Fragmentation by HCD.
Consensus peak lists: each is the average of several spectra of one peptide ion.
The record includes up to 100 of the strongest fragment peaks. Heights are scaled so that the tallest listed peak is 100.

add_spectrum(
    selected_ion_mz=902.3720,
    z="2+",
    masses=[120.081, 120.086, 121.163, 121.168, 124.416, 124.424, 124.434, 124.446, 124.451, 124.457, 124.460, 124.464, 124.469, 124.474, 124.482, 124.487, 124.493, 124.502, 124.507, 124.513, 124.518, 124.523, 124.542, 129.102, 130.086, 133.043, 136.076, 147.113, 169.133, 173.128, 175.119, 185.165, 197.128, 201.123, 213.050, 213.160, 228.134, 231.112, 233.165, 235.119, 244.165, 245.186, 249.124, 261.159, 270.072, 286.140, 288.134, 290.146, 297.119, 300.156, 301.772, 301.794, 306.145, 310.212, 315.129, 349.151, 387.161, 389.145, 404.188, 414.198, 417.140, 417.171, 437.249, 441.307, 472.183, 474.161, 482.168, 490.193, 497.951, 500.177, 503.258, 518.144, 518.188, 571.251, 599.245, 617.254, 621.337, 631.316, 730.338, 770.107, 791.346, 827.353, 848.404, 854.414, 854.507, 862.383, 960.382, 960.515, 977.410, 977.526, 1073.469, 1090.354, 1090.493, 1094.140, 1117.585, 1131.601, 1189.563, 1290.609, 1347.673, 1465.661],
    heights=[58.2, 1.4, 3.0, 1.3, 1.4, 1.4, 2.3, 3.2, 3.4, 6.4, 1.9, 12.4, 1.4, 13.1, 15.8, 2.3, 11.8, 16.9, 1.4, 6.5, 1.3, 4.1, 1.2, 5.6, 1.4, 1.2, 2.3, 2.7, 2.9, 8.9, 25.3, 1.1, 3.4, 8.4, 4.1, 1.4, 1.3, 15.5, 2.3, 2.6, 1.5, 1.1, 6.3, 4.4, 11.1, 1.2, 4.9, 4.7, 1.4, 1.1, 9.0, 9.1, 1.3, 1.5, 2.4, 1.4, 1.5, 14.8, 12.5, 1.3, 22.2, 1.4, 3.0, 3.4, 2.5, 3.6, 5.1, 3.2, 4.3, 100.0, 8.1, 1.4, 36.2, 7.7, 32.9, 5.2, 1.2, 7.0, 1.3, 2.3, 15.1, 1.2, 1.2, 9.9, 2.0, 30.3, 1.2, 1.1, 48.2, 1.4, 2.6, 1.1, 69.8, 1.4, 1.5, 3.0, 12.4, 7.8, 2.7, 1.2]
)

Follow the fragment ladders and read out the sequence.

Precursor m/z 902.3720 at 2+ works out to 1802.729 Da neutral mass.

In the y series, reading runs from the C-terminus and begins at water plus a proton (19.018):
y1 175.119: +156.101 = R
y2 290.146: +115.027 = D
y3 404.188: +114.042 = N
y4 503.258: +99.070 = V
y5 631.316: +128.058 = Q
y 791.346: +160.030 = a gap that could be C + G
y 862.383: +71.037 = A
y 977.410: +115.027 = D
y 1090.493: +113.083 = L/I
y 1189.563: +99.070 = V
MH+ exceeds the last y ion by 614.17, corresponding to residues not identified by this step

Combined: (614.17 Da)VLDA(160.030 Da)QVNDR. These steps give only the mass of each gap. Mass does not tell L from I, so L stands for either.

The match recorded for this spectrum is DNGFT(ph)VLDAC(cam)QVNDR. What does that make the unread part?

DNGFT(ph) accounts for the 614.17 gap (calc. 614.174).
C(cam) accounts for the 160.030 gap (calc. 160.031).
Calculated mass 1802.729 Da; observed 1802.729 Da.

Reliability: 0.99
Fragment matches:
ion	m/z
y1 +R	175.12
y2 +D	290.15
y3 +N	404.19
y4 +V	503.26
y5 +Q	631.32
y6 +C(cam)	791.35
y7 +A	862.38
y8 +D	977.41
y9 +L	1090.49
y10 +V	1189.56
y3-NH3	387.16
y8-NH3	960.38
y9-NH3	1073.47
b2-NH3	213.05
b3-NH3	270.07
b4-NH3	417.14
internal VL-CO	185.17
internal VL	213.16
internal QV	228.13
internal LDA	300.16
Imm-F	120.08
Imm-C(cam)	133.04